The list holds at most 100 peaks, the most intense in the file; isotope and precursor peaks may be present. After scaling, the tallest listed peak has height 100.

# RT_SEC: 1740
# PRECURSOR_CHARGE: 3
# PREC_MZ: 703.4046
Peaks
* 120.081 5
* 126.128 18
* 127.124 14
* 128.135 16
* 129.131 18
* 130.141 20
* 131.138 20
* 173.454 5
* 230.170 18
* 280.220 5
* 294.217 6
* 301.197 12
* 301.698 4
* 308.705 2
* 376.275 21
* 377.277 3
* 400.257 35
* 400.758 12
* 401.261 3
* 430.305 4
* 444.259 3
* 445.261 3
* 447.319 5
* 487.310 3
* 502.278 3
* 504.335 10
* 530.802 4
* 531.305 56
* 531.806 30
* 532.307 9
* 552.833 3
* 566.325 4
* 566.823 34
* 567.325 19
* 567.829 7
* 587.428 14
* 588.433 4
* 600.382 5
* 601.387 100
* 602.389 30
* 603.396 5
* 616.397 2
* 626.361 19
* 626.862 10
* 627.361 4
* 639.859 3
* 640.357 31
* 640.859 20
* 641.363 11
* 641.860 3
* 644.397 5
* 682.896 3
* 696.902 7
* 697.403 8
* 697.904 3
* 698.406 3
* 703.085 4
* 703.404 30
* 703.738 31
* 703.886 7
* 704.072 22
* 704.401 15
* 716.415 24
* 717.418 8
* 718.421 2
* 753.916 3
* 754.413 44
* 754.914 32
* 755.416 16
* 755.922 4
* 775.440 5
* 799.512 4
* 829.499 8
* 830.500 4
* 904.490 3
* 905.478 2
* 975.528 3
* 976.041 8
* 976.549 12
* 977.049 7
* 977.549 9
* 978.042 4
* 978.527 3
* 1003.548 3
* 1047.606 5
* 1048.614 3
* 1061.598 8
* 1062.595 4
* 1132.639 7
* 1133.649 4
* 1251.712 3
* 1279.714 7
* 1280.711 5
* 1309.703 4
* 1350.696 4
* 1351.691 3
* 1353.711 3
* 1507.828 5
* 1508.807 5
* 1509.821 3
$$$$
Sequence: [+229.1629]-K[+229.1629]PDFDAFIDPQK[+229.1629] (99%)
Modified residues: a TMT 6/10/11-plex tag on the N-terminus, a TMT 6/10/11-plex tag on K1 and a TMT 6/10/11-plex tag on K12; Monoisotopic mass: 2107.1922 Da; Precursor mass error: -0.1 ppm; Share of listed intensity explained: 83%; Bonds covered: 9 of 11; Measured neutral mass: 2107.192 Da; Residues the ladder does not order: P2-D3, F4-D5
Identified fragments:
  120.081 Imm-F
  126.128 tag reporter
  127.124 tag reporter
  128.135 tag reporter
  129.131 tag reporter
  130.141 tag reporter
  131.138 tag reporter
  230.170 intact tag
  294.217 b1^2
  301.197 y3^2
  301.698 y3^2 13C
  376.275 y1
  377.277 y1 13C
  400.257 b3^2
  400.758 b3^2 13C
  401.261 b3^2 13C2
  487.310 y2-NH3
  504.335 y2
  531.305 b5^2
  531.806 b5^2 13C
  532.307 b5^2 13C2
  566.823 b6^2
  567.325 b6^2 13C
  567.829 b6^2 13C2
  587.428 b1
  588.433 b1 13C
  601.387 y3
  602.389 y3 13C
  603.396 y3 13C2
  640.357 b7^2
  640.859 b7^2 13C
  641.363 b7^2 13C2
  641.860 b7^2 13C3
  696.902 b8^2
  697.403 prec-H2O^3
  698.406 y4-H2O
  703.404 prec^3
  703.738 prec^3 13C
  704.072 prec^3 13C2
  704.401 prec^3 13C3
  716.415 y4
  717.418 y4 13C
  718.421 y4 13C2
  754.413 b9^2
  754.914 b9^2 13C
  755.416 b9^2 13C2
  755.922 b9^2 13C3
  799.512 b3
  829.499 y5
  830.500 y5 13C
  1047.606 y7
  1048.614 y7 13C
  1061.598 b5
  1062.595 b5 13C
  1132.639 b6
  1133.649 b6 13C
  1251.712 a7
  1279.714 b7
  1280.711 b7 13C
  1309.703 y9
  1507.828 b9

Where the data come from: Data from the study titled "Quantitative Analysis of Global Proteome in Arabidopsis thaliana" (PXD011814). The biological source of the sample is Arabidopsis thaliana. The sample: material: seedling. The protease here was trypsin. Instrument used: Q Exactive. Fragmentation used: HCD.